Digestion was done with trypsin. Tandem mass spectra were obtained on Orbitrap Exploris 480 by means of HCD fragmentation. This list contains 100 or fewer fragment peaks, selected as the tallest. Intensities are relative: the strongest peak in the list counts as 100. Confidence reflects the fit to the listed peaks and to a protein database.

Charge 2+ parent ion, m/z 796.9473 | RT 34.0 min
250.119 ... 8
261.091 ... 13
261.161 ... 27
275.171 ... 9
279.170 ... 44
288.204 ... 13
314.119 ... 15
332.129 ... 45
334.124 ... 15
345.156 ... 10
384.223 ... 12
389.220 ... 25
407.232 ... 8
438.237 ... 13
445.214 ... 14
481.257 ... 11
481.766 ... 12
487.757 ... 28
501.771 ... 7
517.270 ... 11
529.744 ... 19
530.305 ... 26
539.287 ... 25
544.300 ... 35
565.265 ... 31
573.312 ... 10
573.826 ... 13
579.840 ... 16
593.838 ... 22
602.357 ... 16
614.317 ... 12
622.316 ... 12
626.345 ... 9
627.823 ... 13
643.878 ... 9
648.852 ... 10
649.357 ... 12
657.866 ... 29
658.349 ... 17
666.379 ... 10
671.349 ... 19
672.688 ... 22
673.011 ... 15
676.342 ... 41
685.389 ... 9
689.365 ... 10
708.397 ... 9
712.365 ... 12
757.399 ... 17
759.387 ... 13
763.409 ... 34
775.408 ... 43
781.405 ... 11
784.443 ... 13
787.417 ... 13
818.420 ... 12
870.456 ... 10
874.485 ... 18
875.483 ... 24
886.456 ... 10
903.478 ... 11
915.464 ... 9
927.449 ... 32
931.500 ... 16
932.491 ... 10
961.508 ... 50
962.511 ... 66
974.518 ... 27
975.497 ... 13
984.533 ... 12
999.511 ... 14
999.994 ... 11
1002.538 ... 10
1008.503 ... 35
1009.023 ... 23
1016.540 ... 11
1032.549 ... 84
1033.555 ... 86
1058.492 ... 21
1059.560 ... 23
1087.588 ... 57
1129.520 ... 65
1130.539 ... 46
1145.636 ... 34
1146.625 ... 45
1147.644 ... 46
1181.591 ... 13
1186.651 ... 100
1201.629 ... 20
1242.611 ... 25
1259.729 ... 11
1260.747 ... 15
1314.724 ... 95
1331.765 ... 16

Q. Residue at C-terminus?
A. Phenylalanine, F.

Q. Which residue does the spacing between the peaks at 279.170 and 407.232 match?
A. The spacing of 128.062 matches glutamine (Q), whose residue mass is 128.059.

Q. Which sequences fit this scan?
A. LAAQLEHPNIVQIF
Confidence: 90%

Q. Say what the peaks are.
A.
279.170 → y(2)
407.232 → y(3)
384.223 → b(4)
626.345 → b(6)
763.409 → b(7)
974.518 → b(9)
487.757 → b(9)^2
1087.588 → b(10)
544.300 → b(10)^2
1186.651 → b(11)
593.838 → b(11)^2
1314.724 → b(12)
657.866 → b(12)^2
261.161 → y(2)-18
389.220 → y(3)-18
602.357 → y(5)-17
648.852 → b(12)-18^2
649.357 → b(12)-17^2

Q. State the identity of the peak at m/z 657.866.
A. m/z 657.866 is assigned as b(12)^2, that is, the first 12 residues (LAAQLEHPNIVQ), charge 2+.

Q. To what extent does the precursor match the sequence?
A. Calculated m/z 796.9434 implies an error of +4.9 ppm.

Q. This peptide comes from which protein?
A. Serine/threonine-protein kinase pkn6 (pkn6, P54738), residues 60 to 73; it is shared, with other genes numbering 2.

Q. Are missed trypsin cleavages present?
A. The peptide contains none.